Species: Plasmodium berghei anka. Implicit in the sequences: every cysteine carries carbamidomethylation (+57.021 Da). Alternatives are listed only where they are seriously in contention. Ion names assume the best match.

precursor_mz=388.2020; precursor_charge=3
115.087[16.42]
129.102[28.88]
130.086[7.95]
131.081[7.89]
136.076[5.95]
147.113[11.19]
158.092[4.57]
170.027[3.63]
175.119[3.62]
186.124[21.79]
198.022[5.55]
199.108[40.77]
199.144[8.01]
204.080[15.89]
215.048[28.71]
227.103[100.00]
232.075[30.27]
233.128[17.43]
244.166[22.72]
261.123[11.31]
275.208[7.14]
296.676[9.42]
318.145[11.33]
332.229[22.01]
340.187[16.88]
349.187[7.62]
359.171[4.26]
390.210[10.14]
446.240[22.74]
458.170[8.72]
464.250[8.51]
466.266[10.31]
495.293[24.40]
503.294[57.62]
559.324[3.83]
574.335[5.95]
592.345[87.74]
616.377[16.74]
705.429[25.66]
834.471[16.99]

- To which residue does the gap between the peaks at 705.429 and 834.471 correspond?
  Gap: 129.042 | Match: glutamate (E) | Residue mass: 129.043

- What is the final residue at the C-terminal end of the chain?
  K, that is, lysine.

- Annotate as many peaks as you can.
  - 147.11: y1 +K
- 275.21: y2 +K
- 332.23: y3 +G
- 495.29: y4 +Y
- 592.35: y5 +P
- 296.68: y5^2
- 705.43: y6 +I
- 834.47: y7 +E
- 466.27: y8^2 +P
- 232.08: b2 +AC
- 458.17: b4 +PE
- 129.10: y1-18
- 130.09: y1-17
- 204.08: a2
- 318.15: int(PYG)
- 340.19: int(PEI)
- 349.19: int(YGK)
- 446.24: int(PYGK)
- 136.08: Imm-Y

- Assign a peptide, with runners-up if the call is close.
  1. ACPEIPYGKK [99%]